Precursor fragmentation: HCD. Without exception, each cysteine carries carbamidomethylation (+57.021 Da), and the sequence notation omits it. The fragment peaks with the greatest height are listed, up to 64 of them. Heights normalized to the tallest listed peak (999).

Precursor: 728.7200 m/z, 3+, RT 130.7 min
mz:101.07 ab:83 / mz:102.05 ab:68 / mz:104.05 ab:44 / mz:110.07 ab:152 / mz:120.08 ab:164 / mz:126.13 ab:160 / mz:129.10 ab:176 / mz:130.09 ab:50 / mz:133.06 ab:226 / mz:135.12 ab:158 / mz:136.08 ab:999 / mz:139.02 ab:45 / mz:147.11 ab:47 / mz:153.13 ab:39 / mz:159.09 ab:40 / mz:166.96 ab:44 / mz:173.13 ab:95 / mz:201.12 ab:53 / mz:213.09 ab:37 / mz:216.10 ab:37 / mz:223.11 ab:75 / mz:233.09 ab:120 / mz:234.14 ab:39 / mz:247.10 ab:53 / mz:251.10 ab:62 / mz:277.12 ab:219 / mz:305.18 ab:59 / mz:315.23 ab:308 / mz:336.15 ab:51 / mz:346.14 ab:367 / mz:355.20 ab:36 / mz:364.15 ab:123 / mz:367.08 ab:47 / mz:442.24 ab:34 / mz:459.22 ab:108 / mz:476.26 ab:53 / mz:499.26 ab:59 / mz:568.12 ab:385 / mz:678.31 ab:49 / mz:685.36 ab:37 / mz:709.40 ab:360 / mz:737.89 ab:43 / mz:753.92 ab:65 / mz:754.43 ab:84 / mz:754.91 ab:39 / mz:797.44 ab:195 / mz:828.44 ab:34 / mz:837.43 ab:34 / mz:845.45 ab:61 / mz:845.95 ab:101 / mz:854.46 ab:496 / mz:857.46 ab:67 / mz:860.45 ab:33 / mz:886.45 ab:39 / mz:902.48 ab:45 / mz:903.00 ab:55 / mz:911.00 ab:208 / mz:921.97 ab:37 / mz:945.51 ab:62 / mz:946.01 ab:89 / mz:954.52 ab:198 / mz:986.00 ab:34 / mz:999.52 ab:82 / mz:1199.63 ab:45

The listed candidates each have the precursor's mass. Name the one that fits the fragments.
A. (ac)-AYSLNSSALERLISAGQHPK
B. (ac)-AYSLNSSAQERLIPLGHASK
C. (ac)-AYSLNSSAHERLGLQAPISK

Option B, (ac)-AYSLNSSAQERLIPLGHASK. Looking at matched b and y ions, we get 10 for A, 15 for B and 10 for C.

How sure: 99%
Peak labels: 147.11 = y1+, 234.14 = y2+, 305.18 = y3+, 442.24 = y4+, 499.26 = y5+, 709.40 = y7+, 355.20 = y7++, 753.92 = y14++, 797.44 = y15++, 854.46 = y16++, 911.00 = y17++, 954.52 = y18++, 277.12 = b2+, 364.15 = b3+, 678.31 = b6+, 129.10 = y1-H2O+, 130.09 = y1-NH3+, 845.45 = y16-H2O++, 845.95 = y16-NH3++, 902.48 = y17-NH3++, 945.51 = y18-H2O++, 346.14 = b3-H2O+, 459.22 = b4-H2O+, 336.15 = a3+, 173.13 = int(SL-CO), 201.12 = int(SL), 223.11 = int(YS-CO), 233.09 = int(YS-H2O), 251.10 = int(YS), 476.26 = int(PLGHA), 101.07 = immonium Q, 102.05 = immonium E, 110.07 = immonium H, 136.08 = immonium Y, 754.43 = y14++ M+1, 946.01 = y18-H2O++ M+1